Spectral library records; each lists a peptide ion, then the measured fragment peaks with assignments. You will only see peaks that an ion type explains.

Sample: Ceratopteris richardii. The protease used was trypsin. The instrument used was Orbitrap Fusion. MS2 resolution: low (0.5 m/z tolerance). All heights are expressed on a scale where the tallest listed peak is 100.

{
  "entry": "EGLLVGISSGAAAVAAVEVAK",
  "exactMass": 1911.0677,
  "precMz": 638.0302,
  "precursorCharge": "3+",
  "mz": [300.04, 317.19, 393.86, 494.29, 545.30, 554.92, 613.57, 616.08, 648.85, 682.39, 687.45, 700.81, 733.97, 750.41, 786.46, 787.50, 806.89, 848.27, 1126.58],
  "intensity": [8, 28, 19, 17, 36, 50, 23, 100, 14, 42, 32, 37, 16, 10, 32, 7, 19, 19, 27],
  "ann": ["b3", "y3", "y8 2+", "b5-H2O", "y5", "b13-H2O 2+", "b14 2+", "y14 2+", "b15 2+", "b7", "y7", "y16 2+", "b17 2+", "y17 2+", "y8", "y8 isotope", "y18 2+", "b19 2+", "b13"]
}
Confidence: firm, 99%